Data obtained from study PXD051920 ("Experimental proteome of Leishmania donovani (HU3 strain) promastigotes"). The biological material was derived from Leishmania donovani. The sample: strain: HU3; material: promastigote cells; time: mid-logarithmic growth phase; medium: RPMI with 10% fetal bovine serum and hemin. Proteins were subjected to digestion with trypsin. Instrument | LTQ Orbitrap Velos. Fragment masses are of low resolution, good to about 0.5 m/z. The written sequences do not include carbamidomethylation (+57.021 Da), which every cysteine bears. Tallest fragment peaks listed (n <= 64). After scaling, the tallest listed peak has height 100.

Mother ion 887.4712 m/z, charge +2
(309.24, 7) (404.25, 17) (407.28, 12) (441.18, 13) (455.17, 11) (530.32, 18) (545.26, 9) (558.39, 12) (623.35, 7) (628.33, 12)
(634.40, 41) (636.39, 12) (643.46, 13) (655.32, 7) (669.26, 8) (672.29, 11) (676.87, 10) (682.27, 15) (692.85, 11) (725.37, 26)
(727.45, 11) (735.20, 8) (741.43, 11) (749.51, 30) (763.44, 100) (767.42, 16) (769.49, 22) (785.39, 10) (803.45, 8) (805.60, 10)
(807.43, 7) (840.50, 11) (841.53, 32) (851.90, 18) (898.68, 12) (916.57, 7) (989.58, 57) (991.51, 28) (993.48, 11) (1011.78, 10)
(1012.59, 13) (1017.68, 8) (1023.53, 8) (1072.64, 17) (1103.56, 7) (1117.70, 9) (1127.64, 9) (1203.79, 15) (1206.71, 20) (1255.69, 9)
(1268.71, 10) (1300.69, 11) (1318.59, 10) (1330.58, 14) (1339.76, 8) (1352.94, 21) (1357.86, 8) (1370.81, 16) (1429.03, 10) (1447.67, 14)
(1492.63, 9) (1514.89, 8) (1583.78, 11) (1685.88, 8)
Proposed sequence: EVVQDTILLEETTQR
Posterior probability: 99%
Modified residues: none
Molecular formula: C75H128N20O29
Monoisotopic mass: 1772.9156 Da
Mass error: +6.9 ppm
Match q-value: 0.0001
Precursor neutral mass: 1772.928 Da
Peak assignments:
404.25 → y3
634.40 → y5
763.44 → y6
989.58 → y8
1203.79 → y10
672.29 → b6
785.39 → b7
898.68 → b8
1011.78 → b9
1370.81 → b12
655.32 → b6-NH3
767.42 → b7-H2O